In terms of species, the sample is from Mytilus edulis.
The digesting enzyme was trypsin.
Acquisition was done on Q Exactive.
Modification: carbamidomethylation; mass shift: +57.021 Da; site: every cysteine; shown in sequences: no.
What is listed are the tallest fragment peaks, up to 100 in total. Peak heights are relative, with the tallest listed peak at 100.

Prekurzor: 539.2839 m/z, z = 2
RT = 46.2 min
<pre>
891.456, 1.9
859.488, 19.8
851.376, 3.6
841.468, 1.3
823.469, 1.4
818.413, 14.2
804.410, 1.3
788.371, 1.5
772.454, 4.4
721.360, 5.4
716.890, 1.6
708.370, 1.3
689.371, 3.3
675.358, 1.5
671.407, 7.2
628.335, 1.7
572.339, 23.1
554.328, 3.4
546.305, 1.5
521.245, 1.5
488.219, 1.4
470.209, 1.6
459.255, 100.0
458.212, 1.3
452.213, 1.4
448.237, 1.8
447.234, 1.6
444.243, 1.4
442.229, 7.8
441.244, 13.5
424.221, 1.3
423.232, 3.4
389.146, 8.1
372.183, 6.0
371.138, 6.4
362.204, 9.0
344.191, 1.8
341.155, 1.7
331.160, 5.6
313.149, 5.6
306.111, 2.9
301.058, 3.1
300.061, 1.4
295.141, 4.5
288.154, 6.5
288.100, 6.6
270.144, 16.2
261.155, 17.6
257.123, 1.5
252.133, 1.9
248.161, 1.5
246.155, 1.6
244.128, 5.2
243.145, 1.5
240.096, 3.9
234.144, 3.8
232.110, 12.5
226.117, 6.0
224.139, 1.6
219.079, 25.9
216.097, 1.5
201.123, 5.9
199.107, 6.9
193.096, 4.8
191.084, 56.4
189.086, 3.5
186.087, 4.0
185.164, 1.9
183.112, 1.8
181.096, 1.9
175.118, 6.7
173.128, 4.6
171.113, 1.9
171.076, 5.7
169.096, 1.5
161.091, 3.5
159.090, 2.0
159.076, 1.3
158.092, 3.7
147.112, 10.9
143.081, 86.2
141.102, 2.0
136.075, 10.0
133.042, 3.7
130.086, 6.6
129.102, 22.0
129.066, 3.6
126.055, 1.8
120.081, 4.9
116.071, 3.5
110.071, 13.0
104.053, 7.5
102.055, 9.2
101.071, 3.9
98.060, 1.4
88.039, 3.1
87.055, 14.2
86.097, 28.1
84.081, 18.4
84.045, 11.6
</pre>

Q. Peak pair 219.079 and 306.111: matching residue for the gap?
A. Gap of 87.032 observed, consistent with residue mass 87.032 for serine (S).

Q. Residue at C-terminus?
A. Lysine [K].

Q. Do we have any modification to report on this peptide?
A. Modifications to report: none.

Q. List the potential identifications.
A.
1. SMSTVIPTNK	99%

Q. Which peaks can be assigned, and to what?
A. 84.08 (immonium K-NH3), 86.10 (immonium L/I), 87.06 (immonium N), 104.05 (immonium M), 129.10 (y1-H2O), 130.09 (y1-NH3), 147.11 (y1), 161.09 (internal ST-CO), 171.08 (internal ST-H2O), 171.11 (internal PT-CO), 173.13 (internal TV-CO), 181.10 (internal PT-H2O), 183.11 (internal TV-H2O), 189.09 (internal ST), 191.08 (a2), 199.11 (internal PT), 201.12 (internal TV), 216.10 (internal TN), 219.08 (b2), 243.15 (y2-H2O), 244.13 (y2-NH3), 261.16 (y2), 270.14 (internal STV-H2O), 288.10 (b3-H2O), 288.15 (internal STV), 295.14 (internal PTN-H2O), 306.11 (b3), 313.15 (internal PTN), 344.19 (y3-H2O), 362.20 (y3), 389.15 (b4-H2O), 441.24 (y4-H2O), 442.23 (y4-NH3), 459.26 (y4), 488.22 (b5-H2O), 554.33 (y5-H2O), 572.34 (y5), 671.41 (y6), 772.45 (y7), 841.47 (y8-H2O), 859.49 (y8)

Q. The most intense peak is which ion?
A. m/z 459.255 = y4; the last 4 residues (PTNK), charge 1+.

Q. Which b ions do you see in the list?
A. b2 and b3.

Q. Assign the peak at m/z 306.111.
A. The ion at m/z 306.111 is b3, corresponding to the first 3 residues (SMS), charge 1+.

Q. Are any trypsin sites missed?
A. Missed sites: 0.